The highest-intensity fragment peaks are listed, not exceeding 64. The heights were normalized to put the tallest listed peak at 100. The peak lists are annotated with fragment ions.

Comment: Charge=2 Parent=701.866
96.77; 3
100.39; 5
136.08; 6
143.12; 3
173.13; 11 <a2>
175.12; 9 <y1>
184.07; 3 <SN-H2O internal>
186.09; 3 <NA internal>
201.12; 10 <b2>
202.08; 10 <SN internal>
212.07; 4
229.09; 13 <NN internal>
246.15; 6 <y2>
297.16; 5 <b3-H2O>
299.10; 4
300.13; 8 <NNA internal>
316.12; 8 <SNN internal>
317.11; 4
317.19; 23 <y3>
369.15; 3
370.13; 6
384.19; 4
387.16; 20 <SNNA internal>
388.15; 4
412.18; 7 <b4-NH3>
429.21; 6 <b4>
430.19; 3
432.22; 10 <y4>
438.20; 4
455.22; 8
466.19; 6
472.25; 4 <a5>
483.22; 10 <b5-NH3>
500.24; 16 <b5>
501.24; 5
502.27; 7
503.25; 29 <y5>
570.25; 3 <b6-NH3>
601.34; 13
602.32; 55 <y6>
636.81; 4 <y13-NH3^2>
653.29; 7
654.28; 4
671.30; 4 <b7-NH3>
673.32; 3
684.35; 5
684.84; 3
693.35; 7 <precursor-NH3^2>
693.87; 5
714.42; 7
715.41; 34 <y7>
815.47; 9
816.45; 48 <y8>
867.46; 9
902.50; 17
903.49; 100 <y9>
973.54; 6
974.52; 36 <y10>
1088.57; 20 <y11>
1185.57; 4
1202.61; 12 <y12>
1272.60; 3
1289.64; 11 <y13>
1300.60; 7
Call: ISNNASTIVAS(+27.99)AAR
P(correct): 0.90
PTMs: formylation on S11 | Elemental formula: C57H99N19O22 | Calculated monoisotopic mass: 1401.7212 Da | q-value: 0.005 | Measured neutral mass: 1401.717 Da

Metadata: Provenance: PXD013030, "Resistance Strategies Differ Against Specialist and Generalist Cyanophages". The sample: organism: Synechococcus; treatment: cyanophage infection. The proteins had been digested by trypsin. Precursors were fragmented using HCD; instrument: Q Exactive.